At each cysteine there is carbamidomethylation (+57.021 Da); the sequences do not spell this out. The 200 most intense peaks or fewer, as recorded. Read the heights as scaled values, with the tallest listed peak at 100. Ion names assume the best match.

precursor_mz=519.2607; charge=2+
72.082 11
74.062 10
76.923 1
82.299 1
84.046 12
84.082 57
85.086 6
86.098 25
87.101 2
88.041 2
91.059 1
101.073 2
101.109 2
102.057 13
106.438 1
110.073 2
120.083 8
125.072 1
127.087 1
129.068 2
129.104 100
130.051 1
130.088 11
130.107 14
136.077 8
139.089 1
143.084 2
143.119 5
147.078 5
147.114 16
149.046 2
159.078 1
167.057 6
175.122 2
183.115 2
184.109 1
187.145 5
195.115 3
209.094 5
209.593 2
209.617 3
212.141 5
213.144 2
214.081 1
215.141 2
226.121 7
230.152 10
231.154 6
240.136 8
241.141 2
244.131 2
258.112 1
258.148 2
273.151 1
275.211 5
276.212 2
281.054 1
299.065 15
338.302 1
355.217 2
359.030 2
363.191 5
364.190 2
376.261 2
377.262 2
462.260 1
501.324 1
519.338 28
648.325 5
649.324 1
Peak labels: -
Assignment: not identified
Neutral mass: 1036.507 Da

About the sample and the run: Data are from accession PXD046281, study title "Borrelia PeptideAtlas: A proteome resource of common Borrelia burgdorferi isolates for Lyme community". The material is from Borreliella burgdorferi. Conditions of this sample: strain: B31; time: stationary phase; method: Q Exactive.